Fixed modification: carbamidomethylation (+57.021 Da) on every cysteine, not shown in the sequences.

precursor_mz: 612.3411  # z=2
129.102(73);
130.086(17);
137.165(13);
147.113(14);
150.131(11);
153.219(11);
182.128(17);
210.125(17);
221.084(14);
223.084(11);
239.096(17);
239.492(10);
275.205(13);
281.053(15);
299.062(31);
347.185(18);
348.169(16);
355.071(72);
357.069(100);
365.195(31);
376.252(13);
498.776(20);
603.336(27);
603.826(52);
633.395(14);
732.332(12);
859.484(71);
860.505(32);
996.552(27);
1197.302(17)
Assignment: QVHPETGVTKK
Certainty: 99%
Next best: none
Formula: C53H90N16O17
Bond coverage: 6 of 10
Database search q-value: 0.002
Assignments:
129.102  y1-H2O
130.086  y1-NH3
147.113  y1
210.125  b2-H2O
275.205  y2
347.185  b3-H2O
348.169  b3-NH3
365.195  b3
376.252  y3
498.776  y9 2+
603.336  p-H2O 2+
603.826  p-NH3 2+
633.395  y6
732.332  b7-NH3
859.484  y8
996.552  y9

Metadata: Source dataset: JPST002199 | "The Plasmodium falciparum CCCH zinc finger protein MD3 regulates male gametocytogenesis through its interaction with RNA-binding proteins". Conditions of this sample: organism: Plasmodium falciparum. Protein cleavage by trypsin. Dissociation method: HCD.